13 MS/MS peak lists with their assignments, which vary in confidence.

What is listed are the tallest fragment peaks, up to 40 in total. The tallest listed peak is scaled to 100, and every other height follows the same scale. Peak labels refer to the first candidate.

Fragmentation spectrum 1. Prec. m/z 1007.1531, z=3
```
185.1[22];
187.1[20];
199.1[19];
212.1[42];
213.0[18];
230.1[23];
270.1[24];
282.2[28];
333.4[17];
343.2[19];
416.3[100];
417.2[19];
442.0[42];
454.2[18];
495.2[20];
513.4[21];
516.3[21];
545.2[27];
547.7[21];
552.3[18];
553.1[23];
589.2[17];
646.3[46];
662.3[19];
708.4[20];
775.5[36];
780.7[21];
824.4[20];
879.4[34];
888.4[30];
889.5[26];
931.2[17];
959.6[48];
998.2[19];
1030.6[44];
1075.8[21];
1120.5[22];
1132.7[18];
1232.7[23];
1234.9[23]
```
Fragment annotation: 416.3 [y4+] | 545.2 [y5+] | 646.3 [y6+] | 775.5 [y7+] | 888.4 [y8+] | 959.6 [y9+] | 1030.6 [y10+] | 1232.7 [y12+] | 270.1 [b3-H2O+] | 417.2 [y4+ isotope]
Suggested sequence: TSVPLAC(cam)AAGASSLASPNMTTAALETEPSGR selected as M+1 (prob. 75%) / TSVPLAC(cam)AAGASSLASPN(deam)MTTAALETEPSGR (prob. 15%)

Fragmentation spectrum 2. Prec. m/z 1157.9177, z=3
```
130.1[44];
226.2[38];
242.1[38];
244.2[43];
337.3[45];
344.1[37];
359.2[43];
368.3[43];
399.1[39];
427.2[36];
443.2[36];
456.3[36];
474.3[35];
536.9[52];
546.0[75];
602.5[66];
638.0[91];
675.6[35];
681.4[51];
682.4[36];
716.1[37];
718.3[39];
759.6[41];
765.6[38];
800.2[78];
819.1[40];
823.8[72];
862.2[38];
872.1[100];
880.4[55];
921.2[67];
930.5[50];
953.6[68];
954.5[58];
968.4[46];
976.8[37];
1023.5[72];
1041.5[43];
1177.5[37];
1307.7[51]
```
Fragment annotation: nothing assigned
Suggested sequence: unassigned

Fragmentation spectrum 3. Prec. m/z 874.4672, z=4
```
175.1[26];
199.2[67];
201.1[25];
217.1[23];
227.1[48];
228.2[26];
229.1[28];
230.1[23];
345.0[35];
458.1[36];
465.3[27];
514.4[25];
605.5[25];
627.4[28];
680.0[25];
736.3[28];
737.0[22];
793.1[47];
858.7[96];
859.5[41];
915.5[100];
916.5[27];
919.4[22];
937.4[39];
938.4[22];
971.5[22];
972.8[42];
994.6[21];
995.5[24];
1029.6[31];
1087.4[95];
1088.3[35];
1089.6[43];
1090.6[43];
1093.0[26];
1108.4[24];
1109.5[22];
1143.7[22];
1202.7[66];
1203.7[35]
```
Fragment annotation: nothing assigned
Suggested sequence: none found

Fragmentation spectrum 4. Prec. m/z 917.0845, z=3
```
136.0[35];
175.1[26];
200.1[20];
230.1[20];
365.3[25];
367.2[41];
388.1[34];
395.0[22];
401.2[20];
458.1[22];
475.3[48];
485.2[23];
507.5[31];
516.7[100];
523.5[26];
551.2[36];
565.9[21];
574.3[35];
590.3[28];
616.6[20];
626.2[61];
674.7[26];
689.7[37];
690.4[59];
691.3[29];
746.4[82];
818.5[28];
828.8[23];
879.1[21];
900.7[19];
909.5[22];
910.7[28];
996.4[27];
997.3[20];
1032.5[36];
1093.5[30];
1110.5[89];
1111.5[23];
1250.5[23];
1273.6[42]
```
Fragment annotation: nothing assigned
Suggested sequence: unknown

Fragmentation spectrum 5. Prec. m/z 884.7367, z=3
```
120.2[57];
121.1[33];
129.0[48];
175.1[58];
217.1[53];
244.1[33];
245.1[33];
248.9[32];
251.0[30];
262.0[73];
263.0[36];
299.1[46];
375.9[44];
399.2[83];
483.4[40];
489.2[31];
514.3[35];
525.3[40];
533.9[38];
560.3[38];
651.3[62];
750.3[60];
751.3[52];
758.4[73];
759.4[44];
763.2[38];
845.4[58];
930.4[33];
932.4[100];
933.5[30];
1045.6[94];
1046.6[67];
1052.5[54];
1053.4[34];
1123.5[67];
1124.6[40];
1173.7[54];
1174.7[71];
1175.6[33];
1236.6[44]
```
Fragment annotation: 175.1 [y1+] | 262.0 [y2+] | 399.2 [y3+] | 514.3 [y4+] | 1052.5 [y8+] | 1123.5 [y9+] | 1236.6 [y10+] | 651.3 [b6+] | 750.3 [b7+] | 375.9 [b7++] | 483.4 [b9++] | 533.9 [b10++] | 120.2 [Imm-F] | 1053.4 [y8+ isotope] | 1124.6 [y9+ isotope]
Suggested sequence: HQDQAAVSQTAFMIAFFDEDHSR selected as M+1 (prob. 99%)
PTMs: none | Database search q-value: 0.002

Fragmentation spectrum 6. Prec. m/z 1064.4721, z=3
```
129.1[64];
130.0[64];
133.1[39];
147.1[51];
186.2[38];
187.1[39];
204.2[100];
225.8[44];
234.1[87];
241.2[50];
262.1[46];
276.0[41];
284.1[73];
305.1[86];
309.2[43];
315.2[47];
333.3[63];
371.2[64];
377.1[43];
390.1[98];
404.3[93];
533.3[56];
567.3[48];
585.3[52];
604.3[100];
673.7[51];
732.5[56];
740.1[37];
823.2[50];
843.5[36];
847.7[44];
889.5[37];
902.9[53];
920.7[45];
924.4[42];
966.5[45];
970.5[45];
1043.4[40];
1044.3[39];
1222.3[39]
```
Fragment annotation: 147.1 [y1+] | 204.2 [y2+] | 404.3 [y4+] | 533.3 [y5+] | 604.3 [y6+] | 732.5 [y7+] | 920.7 [y17++] | 262.1 [b2+] | 333.3 [b3+] | 390.1 [b4+] | 129.1 [y1-H2O+] | 186.2 [y2-H2O+] | 133.1 [a1+] | 234.1 [a2+] | 305.1 [y3+ or a3+]
Suggested sequence: C(cam)TAGEILSHPWVSDDASQENNM(ox)QAEVTGK selected as M+1 (prob. 55%) / C(cam)TAGEILSHPWVSDDASQ(deam)ENNM(ox)QAEVTGK (prob. 10%) / C(cam)TAGEILSHPWVSDDASQEN(deam)NM(ox)QAEVTGK (prob. 10%) / C(cam)TAGEILSHPWVSDDASQENN(deam)M(ox)QAEVTGK (prob. 5%)

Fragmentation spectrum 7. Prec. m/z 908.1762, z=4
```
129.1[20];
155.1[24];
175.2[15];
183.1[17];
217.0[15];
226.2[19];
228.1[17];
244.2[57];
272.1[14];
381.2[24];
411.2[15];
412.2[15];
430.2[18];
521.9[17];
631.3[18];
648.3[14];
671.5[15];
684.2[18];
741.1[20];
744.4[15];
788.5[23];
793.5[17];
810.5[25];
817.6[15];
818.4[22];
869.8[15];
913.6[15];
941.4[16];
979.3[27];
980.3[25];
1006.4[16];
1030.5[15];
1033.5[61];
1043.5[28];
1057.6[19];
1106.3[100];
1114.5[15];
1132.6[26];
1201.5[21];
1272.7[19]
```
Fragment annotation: 244.2 [y2+] | 817.6 [y7+] | 979.3 [y18++] | 1057.6 [y20++] | 1106.3 [y21++] | 741.1 [b8+] | 941.4 [b10+] | 521.9 [b11++] | 129.1 [y1-H2O+] | 226.2 [y2-H2O+] | 272.1 [b3-H2O+] | 175.2 [a2+]
Suggested sequence: SDSHGLGSSLTDSSSPGVGASC(cam)RPSSQPIMSQNLPK selected as M+1 (prob. 40%) / SDSHGLGSSLTDSSSPGVGASC(cam)RPSSQPIMSQ(deam)NLPK (prob. 10%) / SDSHGLGSSLTDSSSPGVGASC(cam)RPSSQPIMSQN(deam)LPK (prob. 5%)

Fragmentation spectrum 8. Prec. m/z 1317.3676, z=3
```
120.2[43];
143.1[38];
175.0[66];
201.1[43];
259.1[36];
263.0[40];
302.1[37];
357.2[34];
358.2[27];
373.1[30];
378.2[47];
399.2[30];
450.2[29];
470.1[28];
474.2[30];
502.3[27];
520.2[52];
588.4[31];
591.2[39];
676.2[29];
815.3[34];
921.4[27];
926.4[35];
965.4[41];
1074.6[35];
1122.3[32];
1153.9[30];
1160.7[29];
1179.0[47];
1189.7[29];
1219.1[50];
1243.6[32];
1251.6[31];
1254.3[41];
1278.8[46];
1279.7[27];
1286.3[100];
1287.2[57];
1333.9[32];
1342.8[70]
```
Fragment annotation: nothing assigned
Suggested sequence: unknown

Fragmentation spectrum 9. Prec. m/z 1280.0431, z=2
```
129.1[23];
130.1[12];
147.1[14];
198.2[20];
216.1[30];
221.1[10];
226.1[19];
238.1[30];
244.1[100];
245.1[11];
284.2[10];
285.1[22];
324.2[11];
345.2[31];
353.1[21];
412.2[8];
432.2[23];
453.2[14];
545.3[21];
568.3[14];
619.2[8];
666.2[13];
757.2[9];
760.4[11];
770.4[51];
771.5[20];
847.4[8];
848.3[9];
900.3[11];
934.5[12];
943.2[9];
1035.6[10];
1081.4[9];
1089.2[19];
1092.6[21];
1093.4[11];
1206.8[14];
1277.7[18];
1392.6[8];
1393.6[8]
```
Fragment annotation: 147.1 [y1+] | 244.1 [y2+] | 345.2 [y3+] | 432.2 [y4+] | 545.3 [y5+] | 760.4 [y7+] | 847.4 [y8+] | 934.5 [y9+] | 1035.6 [y10+] | 1092.6 [y11+] | 1277.7 [y13+] | 1392.6 [y14+] | 1089.2 [y22++] | 216.1 [b2+] | 666.2 [b6+] | 900.3 [b18++] | 129.1 [y1-H2O+] | 226.1 [y2-H2O+] | 198.2 [b2-H2O+] | 285.1 [b3-H3PO4+] | 453.2 [b5-H3PO4+] | 568.3 [b6-H3PO4+] | 1093.4 [y11+ isotope] | 1393.6 [y14+ isotope]
Suggested sequence: SKS(ph)PADSGNDQDANGTSSSQLSTPK (prob. 90%)
PTMs: phosphorylation on S3 | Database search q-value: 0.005 | Protein match: Neuronal migration protein doublecortin (Dcx, Q9ESI7)

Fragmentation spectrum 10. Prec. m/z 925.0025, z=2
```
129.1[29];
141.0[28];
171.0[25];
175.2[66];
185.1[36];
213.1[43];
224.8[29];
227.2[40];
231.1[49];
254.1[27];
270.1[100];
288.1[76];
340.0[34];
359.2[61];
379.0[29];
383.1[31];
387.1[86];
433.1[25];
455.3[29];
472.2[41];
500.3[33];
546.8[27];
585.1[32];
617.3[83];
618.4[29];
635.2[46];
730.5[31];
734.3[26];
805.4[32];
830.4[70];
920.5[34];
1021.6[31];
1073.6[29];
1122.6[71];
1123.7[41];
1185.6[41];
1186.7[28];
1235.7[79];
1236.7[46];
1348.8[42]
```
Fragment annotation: 433.1 [y4+] | 617.3 [y6+] | 805.4 [y8+] | 920.5 [y9+] | 1021.6 [y10+] | 1122.6 [y11+] | 1235.7 [y12+] | 1348.8 [y13+] | 288.1 [b3+] | 387.1 [b4+] | 500.3 [b5+] | 129.1 [y1-H2O+] | 141.0 [b2-H2O+] | 270.1 [b3-H2O+] | 472.2 [a5+] | 618.4 [y6+ isotope] | 1123.7 [y11+ isotope] | 1236.7 [y12+ isotope]
Suggested sequence: GTEVIIITTDTSPSGTKK selected as M+1 (prob. 99%)
PTMs: none | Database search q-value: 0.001 | Protein match: Ankyrin repeat domain-containing protein 34A (Ankrd34a, Q5BJT1)

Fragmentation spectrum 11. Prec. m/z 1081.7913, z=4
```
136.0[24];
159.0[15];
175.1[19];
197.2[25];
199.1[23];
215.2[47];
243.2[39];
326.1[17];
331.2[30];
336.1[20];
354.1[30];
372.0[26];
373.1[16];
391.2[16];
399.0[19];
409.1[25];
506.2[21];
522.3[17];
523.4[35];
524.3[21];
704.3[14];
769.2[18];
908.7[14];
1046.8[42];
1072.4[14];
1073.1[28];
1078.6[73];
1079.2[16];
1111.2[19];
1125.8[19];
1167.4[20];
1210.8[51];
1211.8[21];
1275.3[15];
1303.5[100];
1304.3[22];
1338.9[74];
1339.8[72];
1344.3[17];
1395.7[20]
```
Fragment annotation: 175.1 [y1+] | 331.2 [y2+] | 523.4 [y10++] | 1111.2 [y20++] | 1167.4 [y21++] | 1210.8 [y22++] | 1275.3 [y23++] | 1303.5 [y24++] | 1338.9 [y25++] | 1078.6 [y30+++] | 243.2 [b2+] | 372.0 [b3+] | 354.1 [b3-H2O+] | 215.2 [a2+] | 1395.7 [y26++ or b26-H2O++] | 136.0 [Imm-Y] | 159.0 [Imm-W]
Suggested sequence: ELELGLDYGTPTMNLAGQSLKFEN(deam)GQWVADSVISGGVDRR (prob. 65%) / ELELGLDYGTPTMNLAGQSLKFENGQWVADSVISGGVDRR selected as M+1 (prob. 20%)

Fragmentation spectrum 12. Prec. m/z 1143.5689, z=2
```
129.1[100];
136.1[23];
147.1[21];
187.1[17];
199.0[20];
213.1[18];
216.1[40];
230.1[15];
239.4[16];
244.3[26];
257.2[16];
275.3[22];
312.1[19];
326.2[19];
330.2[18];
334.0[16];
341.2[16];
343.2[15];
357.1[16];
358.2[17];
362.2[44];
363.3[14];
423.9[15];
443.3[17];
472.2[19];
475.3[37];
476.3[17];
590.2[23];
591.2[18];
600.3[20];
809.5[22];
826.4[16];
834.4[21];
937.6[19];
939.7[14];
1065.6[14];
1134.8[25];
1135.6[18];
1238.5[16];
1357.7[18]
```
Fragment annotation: 147.1 [y1+] | 275.3 [y2+] | 362.2 [y3+] | 475.3 [y4+] | 590.2 [y5+] | 937.6 [y8+] | 1065.6 [y9+] | 257.2 [b2+] | 358.2 [b3+] | 600.3 [b5+] | 129.1 [y1-H2O+] | 834.4 [y15-H2O++] | 341.2 [b3-NH3+] | 330.2 [a3+] | 443.3 [a4+] | 136.1 [Imm-Y] | 363.3 [y3+ isotope]
Suggested sequence: KQTIENSQGAYQEAFDISKK selected as M+1 (prob. 40%) / KQTIENSQGAYQ(deam)EAFDISKK (prob. 20%) / KQTIENSQ(deam)GAYQEAFDISKK (prob. 15%) / KQTIEN(deam)SQGAYQEAFDISKK (prob. 5%)

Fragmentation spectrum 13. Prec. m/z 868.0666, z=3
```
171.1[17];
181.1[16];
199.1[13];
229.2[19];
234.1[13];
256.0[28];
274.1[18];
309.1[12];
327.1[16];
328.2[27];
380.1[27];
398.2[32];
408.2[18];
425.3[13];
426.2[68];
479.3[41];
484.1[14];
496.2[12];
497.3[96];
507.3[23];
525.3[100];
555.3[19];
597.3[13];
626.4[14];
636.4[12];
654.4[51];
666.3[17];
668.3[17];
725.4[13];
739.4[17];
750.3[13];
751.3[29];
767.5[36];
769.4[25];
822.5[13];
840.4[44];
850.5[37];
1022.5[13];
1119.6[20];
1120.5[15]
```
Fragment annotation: 234.1 [y2+] | 750.3 [y7+] | 1022.5 [y10+] | 1119.6 [y11+] | 668.3 [y13++] | 274.1 [b3+] | 484.1 [b5+] | 199.1 [b2-H2O+] | 256.0 [b3-H2O+] | 1120.5 [y11+ isotope]
Suggested sequence: ESGLPEEHSSLTQSPSANSENSVSK selected as M+1 (prob. 50%) / ESGLPEEHSSLTQ(deam)SPSANSENSVSK (prob. 20%)

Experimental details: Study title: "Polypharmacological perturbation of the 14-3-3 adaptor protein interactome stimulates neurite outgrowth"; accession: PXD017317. Taxon: Rattus norvegicus. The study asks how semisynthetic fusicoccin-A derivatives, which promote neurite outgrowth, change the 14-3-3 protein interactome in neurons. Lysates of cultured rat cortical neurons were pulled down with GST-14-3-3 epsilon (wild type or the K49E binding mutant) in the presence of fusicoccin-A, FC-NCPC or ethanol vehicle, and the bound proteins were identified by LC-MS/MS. Proteolysis was carried out with trypsin. The peptides were measured on Orbitrap Fusion. Fragment masses are of low resolution, good to about 0.5 m/z.